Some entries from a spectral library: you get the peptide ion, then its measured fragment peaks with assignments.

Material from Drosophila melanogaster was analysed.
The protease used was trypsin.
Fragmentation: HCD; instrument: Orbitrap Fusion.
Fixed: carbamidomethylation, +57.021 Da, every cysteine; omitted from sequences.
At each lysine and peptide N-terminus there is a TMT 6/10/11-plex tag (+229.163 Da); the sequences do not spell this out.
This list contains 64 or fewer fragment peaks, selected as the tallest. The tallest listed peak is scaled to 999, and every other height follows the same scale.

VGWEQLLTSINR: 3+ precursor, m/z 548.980
117.282	170	?
175.119	336	y1
183.619	155	?
196.979	154	?
227.961	999	?
230.170	714	whole tag
272.135	191	y2-NH3
284.160	211	?
329.240	232	b1
333.559	159	?
376.276	463	?
377.278	684	?
386.259	388	b2
489.279	346	y4
505.336	404	?
536.970	165	?
544.344	250	a3
572.336	702	b3
576.424	158	?
590.326	716	y5
701.384	516	b4
703.409	500	y6
744.265	192	?
757.466	196	?
801.441	297	a5
808.130	185	?
829.441	756	b5
1095.824	200	?
1219.716	188	?
1283.514	239	?
1290.942	191	?
Confidence in the match: 99%

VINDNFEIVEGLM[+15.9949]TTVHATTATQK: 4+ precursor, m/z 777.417
110.071	476	Imm-H
114.546	75	?
119.945	72	?
120.081	999	Imm-F
120.084	105	?
136.076	99	?
140.667	80	?
161.522	80	?
201.123	152	int. TV
227.962	551	?
230.170	470	whole tag
277.118	102	int. FE
329.239	244	b1
376.275	454	y1
388.346	83	?
435.731	109	?
442.322	245	b2
459.866	74	?
466.755	242	?
504.333	145	y2
521.599	91	?
556.366	247	b3
565.366	80	?
591.791	84	?
605.382	339	y3
648.822	91	?
664.350	305	?
671.393	424	b4
676.421	169	y4
785.435	876	b5
805.481	164	?
878.516	158	y6
885.490	98	?
932.503	266	b6
949.552	364	y7
992.066	95	?
1020.618	190	?
1061.546	694	b7
1086.610	268	y8
1175.620	82	?
1185.676	122	y9
1393.710	89	?
1431.356	110	?
1491.672	114	?
1555.562	93	?
1607.314	100	?
1657.907	86	?
1977.690	92	?
2240.011	103	?
2961.497	86	?
2993.612	91	?
3094.948	95	?
Confidence in the match: 99%

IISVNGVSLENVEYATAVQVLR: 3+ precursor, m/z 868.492
120.081	158	?
136.076	249	Imm-Y
143.118	238	?
169.097	138	?
173.128	325	int. IS-CO
175.119	472	y1
183.149	140	?
186.124	157	int. VN-CO
201.123	249	int. IS
211.144	122	?
214.118	184	int. VN
215.139	103	int. LE-CO
226.082	135	int. EN-H2O
226.118	236	?
227.961	207	?
228.134	107	int. VQ
229.118	91	int. VE
230.170	308	whole tag
243.134	122	int. LE
244.093	122	int. EN
266.150	89	?
271.176	85	y2-NH3
280.165	92	?
288.203	106	y2
315.259	165	a1
330.166	122	int. SLE
337.187	132	?
343.254	342	b1
376.276	159	?
387.271	102	y3
407.254	252	?
456.338	274	b2
482.295	92	?
482.789	109	?
491.300	151	?
500.304	145	?
515.329	221	y4
525.360	98	b3-H2O
533.845	127	?
543.370	516	b3
614.399	194	y5
624.428	120	b4-H2O
642.438	415	b4
673.368	88	?
685.435	226	y6
728.426	149	?
756.481	473	b5
784.475	146	?
786.482	404	y7
813.503	999	b6
857.521	424	y8
884.575	153	a7
912.571	555	b7
952.566	94	?
981.592	420	b8-H2O
999.604	334	b8
1020.582	488	y9
1094.676	94	b9-H2O
1149.623	529	y10
1241.733	127	b10
1248.693	102	y11
1362.737	114	y12
1363.741	120	y12 M+1
1492.779	116	?
Confidence in the match: 99%

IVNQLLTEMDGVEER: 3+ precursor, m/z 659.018
120.081	232	?
137.126	90	?
155.081	161	?
159.091	316	?
167.081	119	?
172.029	90	?
175.119	195	y1
197.128	156	?
200.103	108	?
201.087	201	?
227.960	999	?
230.066	133	?
230.170	105	whole tag
230.808	105	?
231.097	132	?
233.209	105	?
240.098	102	?
242.150	119	?
256.108	124	?
269.124	88	?
287.198	194	?
291.191	90	?
292.450	86	?
304.161	172	y2
343.253	515	b1
442.322	318	b2
443.529	101	?
460.224	188	?
546.351	172	?
547.576	96	?
556.365	500	b3
576.039	103	?
589.293	514	y5
616.386	344	?
617.389	350	?
656.429	198	a4
676.421	98	?
684.424	848	b4
686.317	159	?
701.418	111	?
704.320	166	y6
714.425	119	?
745.428	201	?
746.432	557	?
763.456	165	?
797.509	320	b5
835.363	160	y7
847.496	188	?
872.602	100	?
873.486	290	?
874.490	507	?
891.215	111	?
988.578	200	?
1065.452	335	y9
1450.074	112	?
1655.641	121	?
Confidence in the match: 99%

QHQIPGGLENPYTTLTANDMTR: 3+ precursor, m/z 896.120
114.862	65	?
116.070	61	?
134.923	63	?
136.075	107	Imm-Y
143.117	59	?
155.082	61	int. PG
174.095	55	?
175.119	95	y1
212.103	265	int. NP
227.958	150	?
230.170	393	whole tag
233.128	222	int. PY-CO
261.123	74	int. PY
297.192	232	?
298.178	89	?
312.177	459	b3^2
325.186	181	int. IPGG
330.234	79	a1
334.173	61	?
346.210	71	?
349.658	67	?
358.229	191	b1
368.718	156	b4^2
376.275	142	?
399.917	60	?
407.206	195	y3
454.228	116	int. LENP
460.271	68	?
474.267	187	b7^2
495.288	294	b2
512.314	87	?
537.309	80	?
568.271	113	int. PGGLEN
595.352	182	a3
595.831	66	?
623.346	843	b3
625.337	304	?
707.313	174	y6
708.434	175	a4
736.430	999	b4
738.421	79	?
808.360	330	y7
825.460	110	?
878.488	101	?
921.445	169	y8
1010.665	70	?
1022.491	230	y9
1023.497	238	y19-H2O^2
1060.607	95	b8
1095.850	83	?
1101.559	60	?
1123.542	240	y10
1189.659	76	b9
1286.598	77	y11
1383.656	322	y12
1522.170	76	?
2239.952	108	?
2670.101	74	?
Confidence in the match: 99%